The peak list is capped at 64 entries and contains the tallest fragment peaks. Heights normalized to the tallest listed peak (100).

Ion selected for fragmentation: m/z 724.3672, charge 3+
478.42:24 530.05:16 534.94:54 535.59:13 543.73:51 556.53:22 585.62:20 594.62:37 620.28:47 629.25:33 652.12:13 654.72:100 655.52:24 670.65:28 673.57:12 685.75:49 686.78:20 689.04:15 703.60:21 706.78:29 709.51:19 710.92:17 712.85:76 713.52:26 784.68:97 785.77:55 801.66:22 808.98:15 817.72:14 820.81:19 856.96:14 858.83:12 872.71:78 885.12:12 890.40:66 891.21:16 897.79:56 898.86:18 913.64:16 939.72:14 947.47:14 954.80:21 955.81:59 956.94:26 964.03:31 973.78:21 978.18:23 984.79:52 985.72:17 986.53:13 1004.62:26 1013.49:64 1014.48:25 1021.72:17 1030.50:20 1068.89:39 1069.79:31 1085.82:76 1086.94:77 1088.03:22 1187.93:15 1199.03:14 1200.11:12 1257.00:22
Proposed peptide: ISQDDLEATITSLNNYFVK (prob. 99%)
Backbone bonds with an ion: 11 of 18
Source protein: Energy-coupling factor transporter ATP-binding protein EcfA1 (ecfA1, Q6MSQ1)
Protein positions: 15-33
Residues the ladder does not order: I1-E7, F17-V18
Fragment annotation:
- y6, 784.68
- b8, 872.71
- y9, 1085.82
- b16(2+), 890.40
- b18(2+), 1013.49
- y7, 897.79
- y6 isotope, 785.77
- y8, 984.79
- y9(2+), 543.73
- b11(2+), 594.62
- b12-H2O(2+), 629.25
- y5, 670.65
- b7, 801.66
- y4, 556.53
- b9, 973.78
- b17-H2O(2+), 954.80
- b11-H2O(2+), 585.62
- y7 isotope, 898.86
- y8 isotope, 985.72
- b11, 1187.93
- y10, 1199.03
- y10 isotope, 1200.11

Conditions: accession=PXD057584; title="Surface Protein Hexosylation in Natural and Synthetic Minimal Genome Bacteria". Organisms in this study: Mycoplasmoides genitalium G37 and Mycoplasma mycoides subsp. capri str. GM12. Sample details: strain: JCVI-Syn3A; material: membrane-enriched cell fraction; genotype: synthetic minimal genome; medium: SP4 medium with 3 mg/mL maltose; time: stationary phase; extract: trypsin/Lys-C digest, C18 cleanup. The peptides come from proteins digested with trypsin. The measurements were made on LTQ Orbitrap Velos Pro. Fragment tolerance: 0.5 m/z.